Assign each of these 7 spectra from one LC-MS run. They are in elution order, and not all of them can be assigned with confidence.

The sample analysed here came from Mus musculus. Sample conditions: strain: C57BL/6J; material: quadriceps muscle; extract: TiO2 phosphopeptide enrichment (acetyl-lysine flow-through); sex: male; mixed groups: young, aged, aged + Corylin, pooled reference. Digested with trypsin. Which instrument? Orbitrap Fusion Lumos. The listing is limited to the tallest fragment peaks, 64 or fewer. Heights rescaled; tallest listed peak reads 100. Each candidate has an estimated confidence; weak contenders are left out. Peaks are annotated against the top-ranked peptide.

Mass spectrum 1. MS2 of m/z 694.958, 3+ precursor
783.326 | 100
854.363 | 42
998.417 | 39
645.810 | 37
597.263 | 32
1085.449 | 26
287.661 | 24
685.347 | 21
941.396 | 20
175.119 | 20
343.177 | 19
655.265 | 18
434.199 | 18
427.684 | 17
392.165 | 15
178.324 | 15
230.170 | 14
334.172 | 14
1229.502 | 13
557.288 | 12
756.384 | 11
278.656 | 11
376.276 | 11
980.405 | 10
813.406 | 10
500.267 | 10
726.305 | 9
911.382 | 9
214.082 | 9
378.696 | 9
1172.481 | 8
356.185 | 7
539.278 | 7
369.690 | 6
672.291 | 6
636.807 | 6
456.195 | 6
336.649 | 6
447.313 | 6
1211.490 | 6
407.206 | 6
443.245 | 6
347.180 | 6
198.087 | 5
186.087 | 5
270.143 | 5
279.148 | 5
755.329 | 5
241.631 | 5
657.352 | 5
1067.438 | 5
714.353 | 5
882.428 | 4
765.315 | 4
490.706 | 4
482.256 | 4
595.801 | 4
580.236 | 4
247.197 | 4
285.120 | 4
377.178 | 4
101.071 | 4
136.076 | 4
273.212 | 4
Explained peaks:
- 175.119: y1+ +R
- 377.178: y3+ +SD
- 434.199: y4+ +G
- 597.263: y5+ +Y
- 726.305: y6+ +Q[Deamidated]
- 392.165: y7++ +G
- 427.684: y8++ +A
- 941.396: y9+ +S
- 1172.481: y12+ +SSG
- 655.265: b5+
- 783.326: b6+ +Q
- 854.363: b7+ +A
- 911.382: b8+ +G
- 998.417: b9+ +S
- 1085.449: b10+ +S
- 1229.502: b12+ +GS
- 490.706: y10-H2O++
- 443.245: b3-H3PO4+
- 500.267: b4-H3PO4+
- 580.236: b4-H2O+
- 557.288: b5-H3PO4+
- 685.347: b6-H3PO4+
- 765.315: b6-H2O+
- 756.384: b7-H3PO4+
- 813.406: b8-H3PO4+
- 980.405: b9-H2O+
- 1067.438: b10-H2O+
- 1211.490: b12-H2O+
- 755.329: a6+
- 186.087: int. GQ
- 101.071: Q immonium
- 136.076: Y immonium
- 230.170: cleaved tag
Peptide call: [TMT6plex]-GSS[Phospho]GGQAGSSGSAGQ[Deamidated]YGSDR, 0.90
Molecular formula: C75[13C]4H125N25[15N]O38P | Calculated monoisotopic mass: 2081.8490 Da | Measured neutral mass: 2081.852 Da

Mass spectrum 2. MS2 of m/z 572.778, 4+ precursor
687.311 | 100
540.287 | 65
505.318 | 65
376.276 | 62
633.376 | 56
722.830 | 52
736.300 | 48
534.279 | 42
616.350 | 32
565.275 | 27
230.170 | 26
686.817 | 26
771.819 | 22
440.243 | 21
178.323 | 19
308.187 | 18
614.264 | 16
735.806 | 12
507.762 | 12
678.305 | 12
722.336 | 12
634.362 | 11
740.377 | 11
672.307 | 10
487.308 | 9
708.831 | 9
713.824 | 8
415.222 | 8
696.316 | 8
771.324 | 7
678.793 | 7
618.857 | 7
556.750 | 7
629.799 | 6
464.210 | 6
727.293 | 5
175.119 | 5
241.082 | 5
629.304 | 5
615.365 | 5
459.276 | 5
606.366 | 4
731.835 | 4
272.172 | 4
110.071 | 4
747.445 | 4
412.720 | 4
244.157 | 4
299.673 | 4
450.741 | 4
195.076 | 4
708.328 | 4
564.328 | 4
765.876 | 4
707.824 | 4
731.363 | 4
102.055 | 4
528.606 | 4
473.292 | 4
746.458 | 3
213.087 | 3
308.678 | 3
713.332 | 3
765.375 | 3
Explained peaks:
- 376.276: y1+ +K[TMT6plex]
- 505.318: y2+ +E
- 633.376: y3+ +Q
- 746.458: y4+ +I
- 464.210: b6++
- 556.750: b8++ +AN
- 614.264: b9++ +D
- 735.806: b11++ +QD
- 771.324: b12++ +A
- 487.308: y2-H2O+
- 244.157: y2-H2O++
- 615.365: y3-H2O+
- 616.350: y3-NH3+
- 308.187: y3-H2O++
- 308.678: y3-NH3++
- 415.222: b6-H3PO4++
- 450.741: b7-H3PO4++
- 507.762: b8-H3PO4++
- 565.275: b9-H3PO4++
- 629.304: b10-H3PO4++
- 686.817: b11-H3PO4++
- 727.293: b11-NH3++
- 722.336: b12-H3PO4++
- 102.055: E immonium
- 230.170: cleaved tag
- 771.819: b12++ 13C
Peptide call: [TMT6plex]-S[Phospho]SSRAEANDQDAIQEK[TMT6plex] isolated at M+1, 0.40; else [TMT6plex]-SS[Phospho]SRAEANDQDAIQEK[TMT6plex] isolated at M+1, 0.30; else [TMT6plex]-SSS[Phospho]RAEANDQDAIQEK[TMT6plex] isolated at M+1, 0.20; else [TMT6plex]-SS[Phospho]SRAEANDQ[Deamidated]DAIQEK[TMT6plex], 0.05
Measured neutral mass: 2287.083 Da (M+1 peak)

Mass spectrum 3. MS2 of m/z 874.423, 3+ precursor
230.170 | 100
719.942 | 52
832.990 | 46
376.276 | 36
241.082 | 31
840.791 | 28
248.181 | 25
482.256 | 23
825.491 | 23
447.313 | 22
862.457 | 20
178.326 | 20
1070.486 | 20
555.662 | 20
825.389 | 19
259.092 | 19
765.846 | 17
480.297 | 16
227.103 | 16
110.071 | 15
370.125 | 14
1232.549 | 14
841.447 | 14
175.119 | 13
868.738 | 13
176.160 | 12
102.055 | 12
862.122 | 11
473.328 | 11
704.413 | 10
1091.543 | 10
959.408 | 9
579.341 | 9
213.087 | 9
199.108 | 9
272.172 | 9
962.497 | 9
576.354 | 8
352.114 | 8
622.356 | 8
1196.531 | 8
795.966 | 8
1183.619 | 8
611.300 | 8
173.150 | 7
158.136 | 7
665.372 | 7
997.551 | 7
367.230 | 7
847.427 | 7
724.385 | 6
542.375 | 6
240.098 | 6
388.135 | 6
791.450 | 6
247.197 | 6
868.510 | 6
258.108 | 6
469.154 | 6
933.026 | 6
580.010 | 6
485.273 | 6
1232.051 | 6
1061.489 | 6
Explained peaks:
- 376.276: y1+ +K[TMT6plex]
- 447.313: y2+ +A
- 576.354: y3+ +E
- 704.413: y4+ +Q
- 962.497: y6+ +EE
- 1091.543: y7+ +E
- 1070.486: y15++
- 367.230: b1+ +[TMT6plex]-H
- 482.256: b2+ +D
- 765.846: b10++
- 959.408: b13++ +EEE
- 1061.489: y15-H2O++
- 868.738: precursor-NH3+++
- 370.125: int. EEE-H2O
- 388.135: int. EEE
- 102.055: E immonium
- 110.071: H immonium
- 230.170: cleaved tag
Peptide call: [TMT6plex]-HDC[Methylthio]D[Dehydrated]LLREQYEEEQEAK[TMT6plex], 0.50; else [TMT6plex]-HDC[Methylthio]DLLRE[Dehydrated]QYEEEQEAK[TMT6plex], 0.35; else other, 0.15
Positional isomers that this scan does not fully resolve.
Measured neutral mass: 2620.247 Da

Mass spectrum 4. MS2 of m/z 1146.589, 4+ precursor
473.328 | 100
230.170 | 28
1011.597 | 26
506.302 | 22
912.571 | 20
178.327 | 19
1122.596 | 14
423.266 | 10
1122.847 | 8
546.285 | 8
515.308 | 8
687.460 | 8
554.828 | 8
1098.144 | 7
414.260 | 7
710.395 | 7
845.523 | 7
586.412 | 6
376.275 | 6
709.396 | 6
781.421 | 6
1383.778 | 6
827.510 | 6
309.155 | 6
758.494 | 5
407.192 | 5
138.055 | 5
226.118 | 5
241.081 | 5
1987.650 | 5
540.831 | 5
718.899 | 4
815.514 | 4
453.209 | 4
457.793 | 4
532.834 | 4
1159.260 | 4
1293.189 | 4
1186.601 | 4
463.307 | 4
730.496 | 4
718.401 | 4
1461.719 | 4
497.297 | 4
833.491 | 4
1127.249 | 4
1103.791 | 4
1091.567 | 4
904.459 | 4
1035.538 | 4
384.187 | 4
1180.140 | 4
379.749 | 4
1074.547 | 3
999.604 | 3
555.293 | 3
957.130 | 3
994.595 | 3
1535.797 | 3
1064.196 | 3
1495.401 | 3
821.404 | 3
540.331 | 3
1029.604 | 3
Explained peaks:
- 376.275: y1+ +K[TMT6plex]
- 473.328: y2+ +P
- 586.412: y3+ +I
- 687.460: y4+ +T
- 815.514: y6+ +GA
- 912.571: y7+ +P
- 999.604: y8+ +S
- 1122.596: y20++
- 758.494: b3+ +[TMT6plex]-GNK[TMT6plex]
- 379.749: b3++
- 845.523: b4+ +S
- 423.266: b4++
- 555.293: b6++ +PS[Phospho]
- 1035.538: y19-H2O++
- 827.510: b4-H2O+
- 414.260: b4-H2O++
- 1011.597: b6-H3PO4+
- 1091.567: b6-H2O+
- 506.302: b6-H3PO4++
- 546.285: b6-H2O++
- 554.828: b7-H3PO4++
- 709.396: b10-H3PO4++
- 781.421: b12-H3PO4++
- 821.404: b12-H2O++
- 730.496: a3+
- 226.118: int. PGA
- 384.187: int. PASGA
- 407.192: int. PPPD
- 230.170: cleaved tag
Peptide call: [TMT6plex]-GNK[TMT6plex]SPS[Phospho]PPPDGSPAATPEIRVNHEPEPASGASPGATIPK[TMT6plex] isolated at M+1, 0.65; else [TMT6plex]-GNK[TMT6plex]S[Phospho]PSPPPDGSPAATPEIRVNHEPEPASGASPGATIPK[TMT6plex] isolated at M+1, 0.20; else other, 0.15
Positional isomers that this scan does not fully resolve.
Measured neutral mass: 4582.327 Da (M+1 peak)

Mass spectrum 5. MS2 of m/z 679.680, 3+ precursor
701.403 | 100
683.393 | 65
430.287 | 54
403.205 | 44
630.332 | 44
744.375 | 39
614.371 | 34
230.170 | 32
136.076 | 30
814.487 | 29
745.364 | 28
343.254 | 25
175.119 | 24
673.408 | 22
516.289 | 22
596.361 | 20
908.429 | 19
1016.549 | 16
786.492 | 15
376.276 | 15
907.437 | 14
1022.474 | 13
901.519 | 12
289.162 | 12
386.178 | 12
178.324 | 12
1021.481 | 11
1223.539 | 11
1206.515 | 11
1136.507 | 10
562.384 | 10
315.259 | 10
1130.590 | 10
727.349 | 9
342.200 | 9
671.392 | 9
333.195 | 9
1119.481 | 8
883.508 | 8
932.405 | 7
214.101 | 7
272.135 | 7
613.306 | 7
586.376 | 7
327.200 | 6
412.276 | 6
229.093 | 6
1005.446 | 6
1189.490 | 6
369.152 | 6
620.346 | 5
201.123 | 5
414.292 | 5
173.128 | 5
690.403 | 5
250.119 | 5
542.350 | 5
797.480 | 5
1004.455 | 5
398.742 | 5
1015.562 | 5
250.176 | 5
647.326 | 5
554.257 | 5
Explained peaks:
- 175.119: y1+ +R
- 289.162: y2+ +N
- 403.205: y3+ +N
- 516.289: y4+ +I
- 630.332: y5+ +N
- 744.375: y6+ +N
- 907.437: y7+ +Y
- 1021.481: y8+ +N
- 1136.507: y9+ +N[Deamidated]
- 1223.539: y10+ +S
- 343.254: b1+ +[TMT6plex]-I
- 430.287: b2+ +S
- 614.371: b4+ +PS
- 701.403: b5+ +S
- 814.487: b6+ +L
- 901.519: b7+ +S
- 1016.549: b8+ +N[Deamidated]
- 1130.590: b9+ +N
- 272.135: y2-NH3+
- 386.178: y3-NH3+
- 613.306: y5-NH3+
- 727.349: y6-NH3+
- 1004.455: y8-NH3+
- 1119.481: y9-NH3+
- 1206.515: y10-NH3+
- 412.276: b2-H2O+
- 596.361: b4-H2O+
- 683.393: b5-H2O+
- 883.508: b7-H2O+
- 315.259: a1+
- 586.376: a4+
- 673.408: a5+
- 786.492: a6+
- 173.128: int. SL-CO
- 201.123: int. SL
- 229.093: int. NN
- 136.076: Y immonium
- 230.170: cleaved tag
Peptide call: [TMT6plex]-ISPSSLSN[Deamidated]NYNNINNR, 0.55; else [TMT6plex]-ISPSSLSNN[Deamidated]YNNINNR, 0.40
Positional isomers that this scan does not fully resolve.
Measured neutral mass: 2036.018 Da

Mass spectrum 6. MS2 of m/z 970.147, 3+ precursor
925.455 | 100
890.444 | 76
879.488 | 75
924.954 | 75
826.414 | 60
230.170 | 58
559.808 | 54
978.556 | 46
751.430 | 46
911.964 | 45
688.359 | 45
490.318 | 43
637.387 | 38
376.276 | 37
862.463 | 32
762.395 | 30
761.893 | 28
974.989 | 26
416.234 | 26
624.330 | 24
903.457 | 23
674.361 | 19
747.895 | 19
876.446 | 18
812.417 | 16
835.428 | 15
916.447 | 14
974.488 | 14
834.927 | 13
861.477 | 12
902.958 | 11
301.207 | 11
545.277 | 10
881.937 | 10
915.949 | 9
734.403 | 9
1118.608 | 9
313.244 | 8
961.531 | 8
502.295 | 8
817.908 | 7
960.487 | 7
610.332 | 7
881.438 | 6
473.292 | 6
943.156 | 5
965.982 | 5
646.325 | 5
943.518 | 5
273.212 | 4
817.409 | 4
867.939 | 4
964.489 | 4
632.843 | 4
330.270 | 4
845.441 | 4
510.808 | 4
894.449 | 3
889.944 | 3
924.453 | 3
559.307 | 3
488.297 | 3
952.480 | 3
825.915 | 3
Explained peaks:
- 376.276: y1+ +K[TMT6plex]
- 490.318: y2+ +N
- 637.387: y3+ +F
- 751.430: y4+ +N
- 879.488: y5+ +Q
- 978.556: y6+ +V
- 301.207: b1+ +[TMT6plex]-A
- 416.234: b2+ +D
- 545.277: b3+ +E
- 646.325: b4+ +T
- 502.295: b5++ +K[TMT6plex]
- 1118.608: b6+ +D
- 559.808: b6++
- 624.330: b7++ +E
- 688.359: b8++ +Q
- 761.893: b9++ +F
- 826.414: b10++ +E
- 890.444: b11++ +Q
- 473.292: y2-NH3+
- 734.403: y4-NH3+
- 862.463: y5-NH3+
- 961.531: y6-NH3+
- 817.409: b10-H2O++
- 817.908: b10-NH3++
- 881.438: b11-H2O++
- 881.937: b11-NH3++
- 273.212: a1+
- 230.170: cleaved tag
- 762.395: b9++ 13C
Peptide call: [TMT6plex]-ADETK[TMT6plex]DEQFEQC[Methylthio]VQNFNK[TMT6plex] isolated at M+2, 0.99
Molecular formula: C116[13C]12H199N28[15N]3O41S2 | Calculated monoisotopic mass: 2905.4195 Da | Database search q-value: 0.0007 | Measured neutral mass: 2907.419 Da (M+2 peak)

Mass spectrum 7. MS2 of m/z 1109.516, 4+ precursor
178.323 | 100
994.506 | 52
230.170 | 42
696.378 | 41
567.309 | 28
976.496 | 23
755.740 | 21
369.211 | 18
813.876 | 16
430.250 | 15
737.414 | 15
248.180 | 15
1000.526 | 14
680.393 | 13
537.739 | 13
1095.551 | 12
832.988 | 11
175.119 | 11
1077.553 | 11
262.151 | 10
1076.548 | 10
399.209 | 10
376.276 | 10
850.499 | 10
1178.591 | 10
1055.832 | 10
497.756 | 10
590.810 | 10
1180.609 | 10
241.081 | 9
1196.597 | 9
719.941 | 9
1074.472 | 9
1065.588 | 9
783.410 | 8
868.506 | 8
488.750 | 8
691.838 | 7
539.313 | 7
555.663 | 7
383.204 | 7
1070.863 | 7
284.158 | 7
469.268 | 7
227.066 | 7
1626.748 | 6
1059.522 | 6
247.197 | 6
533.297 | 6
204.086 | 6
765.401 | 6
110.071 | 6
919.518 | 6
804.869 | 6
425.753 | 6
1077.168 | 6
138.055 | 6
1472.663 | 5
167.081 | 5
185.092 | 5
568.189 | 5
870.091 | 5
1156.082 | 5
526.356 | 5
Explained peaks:
- 175.119: y1+ +R
- 262.151: y2+ +S
- 399.209: y3+ +H
- 696.378: y6+ +PSL
- 1074.472: y9+ +PNS[Phospho]
- 537.739: y9++
- 430.250: b2+ +[TMT6plex]-AE
- 567.309: b3+ +H
- 284.158: b3++
- 680.393: b4+ +L
- 737.414: b5+ +G
- 369.211: b5++
- 850.499: b6+ +L
- 425.753: b6++
- 469.268: b7++ +S
- 1065.588: b9+ +GA
- 533.297: b9++
- 1180.609: b10+ +D
- 590.810: b10++
- 691.838: b12++ +SD
- 1626.748: b14+ +ED
- 813.876: b14++
- 1076.548: b17++ +PAK[TMT6plex]
- 765.401: y7-H3PO4+
- 383.204: y7-H3PO4++
- 976.496: y9-H3PO4+
- 488.750: y9-H3PO4++
- 1077.553: y10-H3PO4+
- 1178.591: y11-H3PO4+
- 919.518: b7-H2O+
- 804.869: b14-H2O++
- 539.313: a3+
- 167.081: int. PS-H2O
- 185.092: int. PS
- 526.356: int. PAK[TMT6plex]
- 110.071: H immonium
- 230.170: cleaved tag
Peptide call: [TMT6plex]-AEHLGLSGADSDEDPAK[TMT6plex]SASGGDLNGC[Methylthio]VTTPNS[Phospho]PSLHSR isolated at M+1, 0.75; else [TMT6plex]-AEHLGLSGADSDEDPAK[TMT6plex]SAS[Phospho]GGDLNGC[Methylthio]VTTPNSPSLHSR isolated at M+1, 0.10; else [TMT6plex]-AEHLGLSGADSDEDPAK[TMT6plex]S[Phospho]ASGGDLNGC[Methylthio]VTTPNSPSLHSR isolated at M+1, 0.05
Positional isomers that this scan does not fully resolve.
Measured neutral mass: 4434.035 Da (M+1 peak)